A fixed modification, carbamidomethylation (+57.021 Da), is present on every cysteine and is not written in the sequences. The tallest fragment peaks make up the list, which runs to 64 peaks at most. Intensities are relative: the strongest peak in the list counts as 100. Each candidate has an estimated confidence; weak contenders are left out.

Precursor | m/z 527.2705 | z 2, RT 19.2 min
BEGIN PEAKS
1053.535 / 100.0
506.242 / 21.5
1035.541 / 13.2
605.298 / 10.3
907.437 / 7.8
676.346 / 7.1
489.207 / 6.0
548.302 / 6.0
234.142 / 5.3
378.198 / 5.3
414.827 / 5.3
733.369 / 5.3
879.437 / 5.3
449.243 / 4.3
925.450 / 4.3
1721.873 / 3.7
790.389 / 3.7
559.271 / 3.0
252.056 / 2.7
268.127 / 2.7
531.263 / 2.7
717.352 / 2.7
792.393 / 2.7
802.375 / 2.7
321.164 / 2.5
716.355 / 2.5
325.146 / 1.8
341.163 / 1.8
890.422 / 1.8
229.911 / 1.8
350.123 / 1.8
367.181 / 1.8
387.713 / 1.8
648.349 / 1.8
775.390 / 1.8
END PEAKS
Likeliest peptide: RAYDVAGSSK 99%
Modifications: none | Molecular formula: C44H72N14O16 | Mass error: +1.3 ppm | Share of listed intensity explained: 75% | Cleavages seen: 6 of 9 | Order not fixed by the main ion series: R1-D4
Assignments:
mz,ion
234.14,y2
367.18,b7^2
378.20,y4
449.24,y5
489.21,b4-NH3
506.24,b4
548.30,y6
605.30,b5
648.35,a6
676.35,b6
733.37,b7
802.38,b8-H2O
879.44,y9-H2O
907.44,b9
1053.54,prec

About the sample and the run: The sample analysed here came from Xenopus laevis. The sample: material: chromatin immunoprecipitate from sperm nuclei replicated in egg extract; extract: formaldehyde cross-linked chromatin immunoprecipitation, in-gel tryptic digest. The proteins had been digested by trypsin. Instrument: TripleTOF 4600.